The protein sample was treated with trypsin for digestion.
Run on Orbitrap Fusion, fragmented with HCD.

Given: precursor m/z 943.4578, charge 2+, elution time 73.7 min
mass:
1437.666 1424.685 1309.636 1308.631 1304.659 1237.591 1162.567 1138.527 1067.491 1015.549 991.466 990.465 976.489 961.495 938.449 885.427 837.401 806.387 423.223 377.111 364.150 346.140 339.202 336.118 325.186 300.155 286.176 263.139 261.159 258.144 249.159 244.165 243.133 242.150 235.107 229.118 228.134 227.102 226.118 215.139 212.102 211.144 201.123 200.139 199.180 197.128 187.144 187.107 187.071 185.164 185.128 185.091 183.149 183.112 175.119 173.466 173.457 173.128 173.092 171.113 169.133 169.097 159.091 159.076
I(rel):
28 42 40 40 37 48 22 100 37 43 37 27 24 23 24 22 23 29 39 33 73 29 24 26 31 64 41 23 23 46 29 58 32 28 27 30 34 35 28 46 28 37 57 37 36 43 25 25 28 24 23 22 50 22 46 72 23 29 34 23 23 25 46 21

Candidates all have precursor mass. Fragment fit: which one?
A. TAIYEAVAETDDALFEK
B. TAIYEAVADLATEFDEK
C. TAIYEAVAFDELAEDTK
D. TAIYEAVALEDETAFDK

Choose A, TAIYEAVAETDDALFEK. Matching the b and y ions to the spectrum gives 10 for A, 7 for B, 7 for C and 7 for D.

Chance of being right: 99%
Annotated peaks:
| m/z | ion |
|---|---|
| 1138.527 | y10 |
| 364.150 | int. YEA |
| 300.155 | int. EAV |
| 1237.591 | y11 |
| 258.144 | y2-H2O |
| 286.176 | b3 |
| 1309.636 | y12 M+1 |
| 1308.631 | y12 |
| 423.223 | y3 |
| 1067.491 | y9 |
| 173.092 | b2 |
| 346.140 | int. YEA-H2O |
| 1437.666 | y13 |
| 242.150 | int. AVA |
| 938.449 | y8 |
| 837.401 | y7 |